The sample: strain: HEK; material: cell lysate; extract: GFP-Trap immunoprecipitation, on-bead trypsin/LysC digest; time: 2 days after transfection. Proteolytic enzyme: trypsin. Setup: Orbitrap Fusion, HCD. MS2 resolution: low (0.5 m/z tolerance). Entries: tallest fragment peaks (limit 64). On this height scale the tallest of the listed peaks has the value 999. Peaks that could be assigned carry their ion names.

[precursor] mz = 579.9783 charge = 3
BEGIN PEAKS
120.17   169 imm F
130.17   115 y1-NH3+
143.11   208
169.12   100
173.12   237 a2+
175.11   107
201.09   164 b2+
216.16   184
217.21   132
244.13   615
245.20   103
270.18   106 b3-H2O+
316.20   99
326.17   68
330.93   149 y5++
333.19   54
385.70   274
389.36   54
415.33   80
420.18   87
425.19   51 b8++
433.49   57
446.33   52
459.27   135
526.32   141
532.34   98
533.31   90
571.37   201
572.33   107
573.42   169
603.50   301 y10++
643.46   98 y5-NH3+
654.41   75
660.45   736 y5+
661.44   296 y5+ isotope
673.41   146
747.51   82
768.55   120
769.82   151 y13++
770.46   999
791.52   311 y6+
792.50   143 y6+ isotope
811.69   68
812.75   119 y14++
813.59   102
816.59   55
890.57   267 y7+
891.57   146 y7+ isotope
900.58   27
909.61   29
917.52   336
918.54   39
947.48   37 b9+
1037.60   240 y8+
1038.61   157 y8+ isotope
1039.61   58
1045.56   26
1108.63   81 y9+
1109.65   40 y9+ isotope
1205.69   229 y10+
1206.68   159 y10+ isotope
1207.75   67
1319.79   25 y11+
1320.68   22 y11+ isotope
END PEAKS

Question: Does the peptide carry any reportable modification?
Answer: None.

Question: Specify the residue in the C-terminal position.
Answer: Lysine (K)

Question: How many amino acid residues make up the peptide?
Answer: Number of residues: 15.

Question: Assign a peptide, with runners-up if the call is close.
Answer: LSSMNPAFVMPFLRK - almost certain